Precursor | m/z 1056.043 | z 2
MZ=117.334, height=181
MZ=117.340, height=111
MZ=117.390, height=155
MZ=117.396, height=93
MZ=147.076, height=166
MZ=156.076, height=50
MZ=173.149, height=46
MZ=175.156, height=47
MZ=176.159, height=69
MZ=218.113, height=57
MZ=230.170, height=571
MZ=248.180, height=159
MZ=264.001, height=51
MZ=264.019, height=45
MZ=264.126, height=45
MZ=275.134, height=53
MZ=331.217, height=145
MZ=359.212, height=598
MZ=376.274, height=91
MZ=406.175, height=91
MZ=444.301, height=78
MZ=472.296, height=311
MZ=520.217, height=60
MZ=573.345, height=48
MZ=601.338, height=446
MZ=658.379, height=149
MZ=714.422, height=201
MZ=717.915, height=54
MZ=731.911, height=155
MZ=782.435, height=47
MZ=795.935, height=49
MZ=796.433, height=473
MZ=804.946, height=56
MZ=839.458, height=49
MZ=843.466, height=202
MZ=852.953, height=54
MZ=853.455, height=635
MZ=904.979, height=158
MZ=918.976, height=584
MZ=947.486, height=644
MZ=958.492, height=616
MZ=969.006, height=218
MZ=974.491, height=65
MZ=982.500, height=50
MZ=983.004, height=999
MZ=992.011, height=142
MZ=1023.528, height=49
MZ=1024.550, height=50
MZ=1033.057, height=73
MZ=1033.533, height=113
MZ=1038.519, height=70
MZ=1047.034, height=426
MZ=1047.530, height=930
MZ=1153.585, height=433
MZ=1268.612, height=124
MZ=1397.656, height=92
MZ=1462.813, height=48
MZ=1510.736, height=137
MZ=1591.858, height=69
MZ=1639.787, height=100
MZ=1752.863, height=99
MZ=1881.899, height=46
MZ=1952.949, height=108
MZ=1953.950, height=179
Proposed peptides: {"(tmt)-EIELEDK(tmt)FENMGAQ": 0.99}
Mods: a TMT 6/10/11-plex tag on the N-terminus and a TMT 6/10/11-plex tag on K7
Bonds covered: 13 of 13
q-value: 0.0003
Precursor neutral mass: 2110.071 Da
Cleavage: one end was not made by the enzyme
Residues the ladder does not order: none
Explained peaks:
MZ=117.334, height=181, label=?
MZ=117.340, height=111, label=?
MZ=117.390, height=155, label=?
MZ=117.396, height=93, label=?
MZ=147.076, height=166, label=y1
MZ=156.076, height=50, label=?
MZ=173.149, height=46, label=?
MZ=175.156, height=47, label=?
MZ=176.159, height=69, label=?
MZ=218.113, height=57, label=y2
MZ=230.170, height=571, label=intact tag
MZ=248.180, height=159, label=?
MZ=264.001, height=51, label=?
MZ=264.019, height=45, label=?
MZ=264.126, height=45, label=?
MZ=275.134, height=53, label=y3
MZ=331.217, height=145, label=a1
MZ=359.212, height=598, label=b1
MZ=376.274, height=91, label=?
MZ=406.175, height=91, label=y4
MZ=444.301, height=78, label=a2
MZ=472.296, height=311, label=b2
MZ=520.217, height=60, label=y5
MZ=573.345, height=48, label=a3
MZ=601.338, height=446, label=b3
MZ=658.379, height=149, label=b7++
MZ=714.422, height=201, label=b4
MZ=717.915, height=54, label=?
MZ=731.911, height=155, label=b8++
MZ=782.435, height=47, label=?
MZ=795.935, height=49, label=?
MZ=796.433, height=473, label=b9++
MZ=804.946, height=56, label=?
MZ=839.458, height=49, label=?
MZ=843.466, height=202, label=b5
MZ=852.953, height=54, label=?
MZ=853.455, height=635, label=b10++
MZ=904.979, height=158, label=?
MZ=918.976, height=584, label=b11++
MZ=947.486, height=644, label=b12++
MZ=958.492, height=616, label=b6
MZ=969.006, height=218, label=?
MZ=974.491, height=65, label=b13-NH3++
MZ=982.500, height=50, label=?
MZ=983.004, height=999, label=b13++
MZ=992.011, height=142, label=?
MZ=1023.528, height=49, label=?
MZ=1024.550, height=50, label=?
MZ=1033.057, height=73, label=?
MZ=1033.533, height=113, label=?
MZ=1038.519, height=70, label=?
MZ=1047.034, height=426, label=parent-H2O++
MZ=1047.530, height=930, label=parent-NH3++
MZ=1153.585, height=433, label=y8
MZ=1268.612, height=124, label=y9
MZ=1397.656, height=92, label=y10
MZ=1462.813, height=48, label=b8
MZ=1510.736, height=137, label=y11
MZ=1591.858, height=69, label=b9
MZ=1639.787, height=100, label=y12
MZ=1752.863, height=99, label=y13
MZ=1881.899, height=46, label=?
MZ=1952.949, height=108, label=?
MZ=1953.950, height=179, label=?

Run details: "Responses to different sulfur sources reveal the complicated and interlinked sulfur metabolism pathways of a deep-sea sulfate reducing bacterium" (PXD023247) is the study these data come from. The biological source of the sample is Oceanidesulfovibrio marinus. Experimental condition: run type: fraction series; strain: CS1; material: cells. Enzyme: trypsin. Note that the data were acquired on Q Exactive Plus with HCD fragmentation.